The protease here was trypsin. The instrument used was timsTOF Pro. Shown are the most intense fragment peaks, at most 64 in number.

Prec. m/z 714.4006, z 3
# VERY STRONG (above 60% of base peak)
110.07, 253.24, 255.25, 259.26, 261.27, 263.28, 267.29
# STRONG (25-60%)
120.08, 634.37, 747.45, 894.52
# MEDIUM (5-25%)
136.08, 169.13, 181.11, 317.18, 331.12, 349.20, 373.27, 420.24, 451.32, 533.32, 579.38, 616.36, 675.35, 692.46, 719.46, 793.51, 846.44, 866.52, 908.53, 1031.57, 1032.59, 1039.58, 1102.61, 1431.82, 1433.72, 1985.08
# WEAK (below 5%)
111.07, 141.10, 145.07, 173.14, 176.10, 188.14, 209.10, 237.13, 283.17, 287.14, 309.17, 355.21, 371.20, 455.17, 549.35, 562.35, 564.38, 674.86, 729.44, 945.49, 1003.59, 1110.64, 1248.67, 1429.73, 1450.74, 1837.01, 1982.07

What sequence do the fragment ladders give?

Given a precursor m/z of 714.4006 and a charge of 3+, the neutral mass equals 2140.180 Da.

y series, read from the C-terminus, starting from water plus a proton (19.018):
y1 451.32: +432.30 = K(+304.21)
y2 579.38: +128.06 = Q
y3 692.46: +113.08 = L/I
y4 793.51: +101.05 = T
y5 908.53: +115.02 = D
y6 1039.58: +131.05 = M
Step from the final y ion to the whole peptide (MH+): 1101.61 = a gap (residues unknown)

b series from the N-terminal end, starting value H+ (1.007):
b1 420.24: +419.23 = D with the terminal +304.21
b2 533.32: +113.08 = L/I
b3 634.37: +101.05 = T
b4 747.45: +113.08 = L/I
b5 894.52: +147.07 = F
b6 1031.57: +137.05 = H
b7 1102.61: +71.04 = A

The sequence assigned to this spectrum is (+304.21)-DITLFHAMDTLQK(+304.21), and its computed mass is 2140.185 Da. Note that the steps do not separate L from I.

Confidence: near certain
Labelled peaks: 110.07 [immonium H], 111.07 [immonium H 13C], 120.08 [immonium F], 420.24 [b1], 451.32 [y1], 455.17 [int HAMD], 533.32 [b2], 562.35 [y2-NH3], 579.38 [y2], 616.36 [b3-H2O], 634.37 [b3], 692.46 [y3], 719.46 [a4], 729.44 [b4-H2O], 747.45 [b4], 793.51 [y4], 866.52 [a5], 894.52 [b5], 908.53 [y5], 1003.59 [a6], 1031.57 [b6], 1039.58 [y6], 1102.61 [b7]